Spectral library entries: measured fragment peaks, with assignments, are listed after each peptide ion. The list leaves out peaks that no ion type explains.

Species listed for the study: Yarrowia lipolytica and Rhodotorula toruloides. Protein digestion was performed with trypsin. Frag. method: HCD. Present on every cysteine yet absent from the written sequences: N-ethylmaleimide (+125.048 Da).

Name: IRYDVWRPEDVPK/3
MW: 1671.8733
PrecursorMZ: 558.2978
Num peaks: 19
129.1010 4 y1-H2O
130.0848 2 y1-NH3
136.0741 3 immonium Y
147.1113 4 y1
226.1531 5 y2-H2O
244.1638 16 y2
253.1659 1 b2-NH3
343.2323 7 y3
495.2676 3 b7²⁺
548.2798 6 b4
552.6218 4 parent-NH3³⁺
563.3034 6 y9²⁺
608.3157 3 b9²⁺
647.3452 1 b5
657.3190 2 b10-NH3²⁺
665.8290 100 b10²⁺
684.3549 1 y6
715.3635 53 b11²⁺
833.4374 1 b6
ID confidence: high, 99%

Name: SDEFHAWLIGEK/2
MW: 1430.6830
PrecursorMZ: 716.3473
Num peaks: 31
110.0703 26 immonium H
120.0800 7 immonium F
129.1011 22 y1-H2O
130.0853 15 y1-NH3
147.1116 29 y1
203.0643 29 b2
276.1527 10 y2
332.1072 58 b3
333.1752 79 y3
446.2589 33 y4
477.2626 66 y8²⁺
508.2666 13 internal HAWL
550.7989 32 y9²⁺
559.3460 28 y5
588.2382 35 a5
606.3141 32 y10-H2O²⁺
615.3174 45 y10²⁺
616.2379 33 b5
659.2806 19 a6
672.8292 16 y11²⁺
687.2711 55 b6
707.3419 24 parent-H2O²⁺
745.4246 55 y6
816.4600 100 y7
873.3492 34 b7
953.5174 73 y8
986.4273 54 b8
1099.5199 36 b9
1100.5765 18 y9
1156.5339 19 b10
1285.5874 22 b11
ID confidence: high, 99%

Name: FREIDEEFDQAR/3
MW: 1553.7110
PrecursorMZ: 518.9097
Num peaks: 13
120.0797 74 immonium F
175.1185 26 y1
244.0915 27 internal DQ
246.1541 16 y2
318.6582 19 y5²⁺
374.2157 40 y3
489.2422 90 y4
546.3023 15 b4
636.3102 100 y5
661.3279 50 b5
765.3572 21 y6
790.3708 58 b6
919.4202 71 b7
ID confidence: high, 99%

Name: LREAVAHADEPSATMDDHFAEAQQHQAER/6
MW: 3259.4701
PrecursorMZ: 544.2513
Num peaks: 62
110.0702 22 immonium H
120.0796 7 immonium F
173.0907 2 internal AT
175.1178 6 y1
253.0918 2 internal DH
320.6606 5 y5²⁺
368.1185 3 internal DDH
375.1983 5 y3
375.6846 2 y6-H2O²⁺
376.1789 3 y6-NH3²⁺
389.2206 14 b7²⁺
424.7401 10 b8²⁺
439.7142 2 y7-H2O²⁺
440.2089 2 y7-NH3²⁺
453.1718 2 internal HADE
470.2715 3 b4
482.2533 48 b9²⁺
484.2387 9 y8²⁺
484.5632 6 y12³⁺
503.2566 14 y4
522.9058 8 y13³⁺
537.7688 6 b10-H2O²⁺
539.7545 4 y9-H2O²⁺
540.2491 2 y9-NH3²⁺
541.2499 10 parent-H2O⁶⁺
541.4172 6 parent-NH3⁶⁺
546.7744 100 b10²⁺
548.7598 6 y9²⁺
561.2477 18 y14³⁺
569.3400 7 b5
575.7624 2 y10-NH3²⁺
584.2783 18 y10²⁺
595.3004 5 b11²⁺
604.9285 29 y15³⁺
612.3831 3 a6
629.8120 30 b12-H2O²⁺
638.6109 35 y16³⁺
638.8166 11 b12²⁺
640.3097 10 y5
640.3813 10 b6
649.3022 3 y11-NH3²⁺
657.8123 14 y11²⁺
662.2895 16 y17³⁺
665.3288 8 b13-H2O²⁺
674.3345 4 b13²⁺
691.3031 4 y18³⁺
715.8536 4 b14-H2O²⁺
726.3431 6 y12²⁺
751.3451 2 y6-NH3
768.3737 9 y6
777.4350 6 b7
783.8538 4 y13²⁺
832.8605 2 y14-NH3²⁺
841.3683 12 y14²⁺
848.4781 2 b8
906.8873 6 y15²⁺
963.5008 4 b9
967.4686 4 y8
1092.5410 5 b10
1096.5109 3 y9
1167.5458 4 y10
1314.6124 2 y11
ID confidence: high, 99%